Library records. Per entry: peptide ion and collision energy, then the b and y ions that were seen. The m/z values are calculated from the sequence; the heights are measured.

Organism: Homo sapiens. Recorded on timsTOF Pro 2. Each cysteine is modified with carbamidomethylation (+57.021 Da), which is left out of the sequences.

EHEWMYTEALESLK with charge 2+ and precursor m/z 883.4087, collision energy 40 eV
260.197 [4854] <y_2>
267.109 [8931] <b_2>
396.151 [9707] <b_3>
476.271 [3884] <y_4>
582.231 [4951] <b_4>
589.356 [6797] <y_5>
660.393 [10000] <y_6>
713.271 [7671] <b_5>
789.435 [4465] <y_7>
876.334 [4175] <b_6>
890.483 [3591] <y_8>
1053.546 [5825] <y_9>
1106.425 [3398] <b_8>
1177.462 [3979] <b_9>
1184.587 [1844] <y_10>
1370.666 [4465] <y_11>
1499.709 [2233] <y_12>

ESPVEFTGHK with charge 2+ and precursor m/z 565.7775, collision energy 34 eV
341.193 [3557] <y_3>
442.241 [6440] <y_4>
589.309 [4602] <y_5>
718.352 [10000] <y_6>
817.420 [3865] <y_7>
914.473 [3191] <y_8>
1001.505 [2454] <y_9>

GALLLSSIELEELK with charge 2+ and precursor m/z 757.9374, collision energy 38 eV
242.150 [6523] <b_3>
260.197 [7046] <y_2>
355.234 [10000] <b_4>
389.239 [7129] <y_3>
468.318 [8955] <b_5>
518.282 [4434] <y_4>
631.366 [6870] <y_5>
760.409 [4783] <y_6>
873.493 [8262] <y_7>
884.509 [3914] <b_9>
960.525 [7827] <y_8>
1047.557 [7827] <y_9>
1160.641 [9478] <y_10>
1273.725 [1565] <y_11>

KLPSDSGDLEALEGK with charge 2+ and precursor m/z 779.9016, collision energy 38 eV
333.177 [8242] <y_3>
426.271 [9258] <b_4>
446.261 [3240] <y_4>
517.298 [8149] <y_5>
541.298 [5928] <b_5>
646.341 [10000] <y_6>
759.425 [5742] <y_7>
800.378 [5649] <b_8>
913.463 [2407] <b_9>
931.473 [833] <y_9>
1018.505 [5186] <y_10>
1042.505 [5186] <b_10>
1133.532 [5464] <y_11>
1220.564 [3518] <y_12>
1226.626 [3518] <b_12>
1317.617 [5186] <y_13>

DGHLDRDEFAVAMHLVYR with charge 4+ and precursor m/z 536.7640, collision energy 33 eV
338.182 [3176] <y_2>
409.721 [4353] <y_6²⁺>
437.251 [4353] <y_3>
445.239 [5410] <y_7²⁺>
530.292 [3118] <y_9²⁺>
538.226 [3293] <b_5>
543.236 [10000] <b_9²⁺>
550.335 [3059] <y_4>
578.755 [5059] <b_10²⁺>
628.289 [3176] <b_11²⁺>
687.394 [2646] <y_5>
694.327 [4177] <b_6>
818.434 [2412] <y_6>
985.465 [3530] <b_17²⁺>
1156.502 [1294] <b_10>

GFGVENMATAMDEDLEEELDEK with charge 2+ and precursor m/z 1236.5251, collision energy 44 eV
361.187 [3999] <b_4>
391.182 [4714] <y_3>
504.266 [6143] <y_4>
604.273 [7573] <b_6>
633.309 [8569] <y_5>
735.313 [8428] <b_7>
762.352 [3999] <y_6>
806.350 [10000] <b_8>
1248.548 [3142] <y_10>
1468.572 [4429] <b_14>
1494.615 [6572] <y_12>

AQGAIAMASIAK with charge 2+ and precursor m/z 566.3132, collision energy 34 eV
257.124 [10000] <b_3>
328.162 [4270] <b_4>
489.303 [7085] <y_5>
620.344 [6250] <y_6>
691.381 [5312] <y_7>
804.465 [6353] <y_8>
875.502 [6040] <y_9>
932.523 [6772] <y_10>

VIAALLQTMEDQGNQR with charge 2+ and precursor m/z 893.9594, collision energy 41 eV
213.160 [1832] <b_2>
284.197 [1471] <b_3>
355.234 [10000] <b_4>
417.220 [3154] <y_3>
468.318 [5586] <b_5>
474.242 [4143] <y_4>
581.402 [3694] <b_6>
602.300 [3484] <y_5>
709.461 [2312] <b_7>
717.327 [1621] <y_6>
810.508 [3274] <b_8>
846.370 [2673] <y_7>
941.549 [961] <b_9>
977.411 [2612] <y_8>
1078.458 [3064] <y_9>
1185.618 [1832] <b_11>
1206.517 [2012] <y_10>
1319.601 [1171] <y_11>
1432.685 [1081] <y_12>
1503.722 [721] <y_13>
1574.759 [630] <y_14>

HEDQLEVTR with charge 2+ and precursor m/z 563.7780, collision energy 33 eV
267.109 [7407] <b_2>
382.136 [5557] <b_3>
510.194 [8271] <b_4>
623.278 [10000] <b_5>
745.420 [3704] <y_6>
860.447 [8394] <y_7>
989.490 [1111] <y_8>

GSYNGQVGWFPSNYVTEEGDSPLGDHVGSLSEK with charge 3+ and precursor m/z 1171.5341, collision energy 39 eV
476.271 [7041] <y_4>
514.754 [10000] <y_10²⁺>
607.247 [8472] <b_6>
620.325 [6733] <y_6>
663.338 [9082] <y_13²⁺>
706.315 [10000] <b_7>
749.363 [8979] <y_15²⁺>
928.929 [6528] <y_18²⁺>
949.416 [5410] <b_9>
1096.485 [3164] <b_10>
1209.059 [4082] <y_23²⁺>
1282.593 [3774] <y_24²⁺>
1375.633 [3774] <y_25²⁺>
1404.143 [1327] <y_26²⁺>
1453.678 [4285] <y_27²⁺>
1603.239 [5713] <y_30²⁺>

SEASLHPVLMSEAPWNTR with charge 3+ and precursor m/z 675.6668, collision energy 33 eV
217.082 [5190] <b_2>
288.119 [7100] <b_3>
337.174 [4504] <y_5²⁺>
390.210 [6411] <y_3>
576.289 [2595] <y_4>
576.790 [4961] <b_11²⁺>
625.294 [687] <b_6>
673.342 [10000] <y_5>
676.829 [5342] <b_13²⁺>
744.379 [2825] <y_6>
821.415 [3816] <b_8>
869.441 [4426] <y_15²⁺>
873.421 [2749] <y_7>
875.417 [6948] <b_16²⁺>
934.499 [8018] <b_9>
960.453 [2367] <y_8>
1065.540 [6260] <b_10>
1091.494 [2061] <y_9>
1204.578 [5801] <y_10>
1281.614 [1832] <b_12>
1303.646 [3054] <y_11>
1352.651 [3511] <b_13>

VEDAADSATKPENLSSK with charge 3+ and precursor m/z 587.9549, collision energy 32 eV
321.177 [7847] <y_3>
486.219 [9116] <b_5>
548.304 [7471] <y_5>
581.309 [9365] <y_11²⁺>
638.823 [8608] <y_12²⁺>
709.860 [7217] <y_14²⁺>
767.373 [8228] <y_15²⁺>
774.399 [4431] <y_7>
831.894 [10000] <y_16²⁺>
1003.542 [6836] <y_9>
1074.579 [4304] <y_10>
1161.611 [7974] <y_11>

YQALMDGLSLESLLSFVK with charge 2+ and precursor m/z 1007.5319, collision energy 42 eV
292.129 [10000] <b_2>
363.166 [8369] <b_3>
476.250 [7065] <b_4>
607.291 [8911] <b_5>
706.450 [6738] <y_6>
722.318 [7827] <b_6>
779.339 [5654] <b_7>
793.482 [5327] <y_7>
892.423 [2391] <b_8>
922.524 [4238] <y_8>
1035.609 [4456] <y_9>
1122.641 [3369] <y_10>
1221.582 [5107] <b_11>
1407.773 [2391] <y_13>
1421.698 [2283] <b_13>